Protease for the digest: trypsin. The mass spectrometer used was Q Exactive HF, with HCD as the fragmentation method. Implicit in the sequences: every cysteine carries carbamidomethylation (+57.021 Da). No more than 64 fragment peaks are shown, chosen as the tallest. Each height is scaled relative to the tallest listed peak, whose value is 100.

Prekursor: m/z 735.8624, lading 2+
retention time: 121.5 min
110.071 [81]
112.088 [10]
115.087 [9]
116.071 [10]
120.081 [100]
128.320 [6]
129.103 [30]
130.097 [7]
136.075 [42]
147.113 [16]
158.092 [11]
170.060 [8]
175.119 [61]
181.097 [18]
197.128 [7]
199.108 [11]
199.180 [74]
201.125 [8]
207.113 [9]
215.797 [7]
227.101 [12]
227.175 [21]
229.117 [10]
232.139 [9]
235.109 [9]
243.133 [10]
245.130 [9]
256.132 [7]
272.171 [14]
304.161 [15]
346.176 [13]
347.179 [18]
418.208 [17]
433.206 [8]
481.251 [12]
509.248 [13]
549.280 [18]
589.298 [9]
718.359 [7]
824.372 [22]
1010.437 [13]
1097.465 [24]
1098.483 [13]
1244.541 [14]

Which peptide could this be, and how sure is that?
LLFSGEYVEEER
Probability: 99%

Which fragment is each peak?
y1 175.119
y2 304.161
y3 433.206
y6 824.372
y8 1010.437
y9 1097.465
y10 1244.541
b2 227.175
y1-NH3 158.092
a2 199.180
internal VE-CO 201.125
internal FS-CO 207.113
internal VE 229.117
internal FS 235.109
Imm-R-NH3 112.088
Imm-F 120.081
Imm-Y 136.075